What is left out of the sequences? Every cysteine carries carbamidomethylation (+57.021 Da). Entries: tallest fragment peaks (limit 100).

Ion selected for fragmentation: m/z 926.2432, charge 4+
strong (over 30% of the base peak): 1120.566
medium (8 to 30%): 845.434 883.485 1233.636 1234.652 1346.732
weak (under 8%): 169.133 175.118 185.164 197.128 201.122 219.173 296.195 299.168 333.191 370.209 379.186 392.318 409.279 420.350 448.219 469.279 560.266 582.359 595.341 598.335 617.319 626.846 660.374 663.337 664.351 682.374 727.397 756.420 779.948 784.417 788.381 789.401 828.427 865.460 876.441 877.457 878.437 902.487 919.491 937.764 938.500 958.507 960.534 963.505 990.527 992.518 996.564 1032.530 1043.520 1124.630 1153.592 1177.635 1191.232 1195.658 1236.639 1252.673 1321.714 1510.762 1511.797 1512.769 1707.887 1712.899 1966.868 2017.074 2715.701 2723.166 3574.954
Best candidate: LGQAVLSDVLQAGCVPVVIADSYILPFSEVLDWK (99%)
Formula: C171H269N39O50S | Precursor error: +0.3 ppm | Intensity explained: 68% | Protein: Exostosin-2 (EXT2, Q93063) | Taxon: Homo sapiens | Residues whose order the peaks leave open: L1-Q3, S7-D8, C14-V15, P16-V17, V18-Y23, P26-F27, V30-L31, W33-K34
Ions assigned: y2 +WK 333.191, y3 +D 448.219, y5 +VL 660.374, y6 +E 789.401, y7 +S 876.441, y9 +PF 1120.566, y10 +L 1233.636, y10(2+) 617.319, y11 +I 1346.732, b3 +LGQ 299.168, b4 +A 370.209, b5 +V 469.279, b6 +L 582.359, b8 +SD 784.417, b9 +V 883.485, b10 +L 996.564, b11 +Q 1124.630, b12 +A 1195.658, b13 +G 1252.673, b15 +CV 1511.797, b17 +PV 1707.887, b12-18 1177.635, a8 756.420, prec(3+) 1234.652, internal VP-28 169.133, internal VP 197.128, internal LS 201.122, internal VPV 296.195, internal PVVI 409.279, internal PFSEV 560.266, internal PVVIAD 595.341

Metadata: The sample material stems from Homo sapiens. Observational proteomic study comparing podocyte proteins in laser-microdissected glomeruli from kidney biopsies of adults with minimal change disease and primary focal segmental glomerulosclerosis against membranous nephropathy (proteinuric control) and time-zero kidney transplant biopsies (nonproteinuric control). Each case was processed and analysed separately by label-free LC-MS/MS. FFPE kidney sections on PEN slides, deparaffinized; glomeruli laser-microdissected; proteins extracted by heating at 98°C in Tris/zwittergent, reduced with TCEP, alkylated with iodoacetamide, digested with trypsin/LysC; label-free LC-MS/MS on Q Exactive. Sample details: material: kidney glomeruli (laser-microdissected, FFPE biopsy); clinical group: membranous nephropathy. The digestion used trypsin. Data were collected on Q Exactive.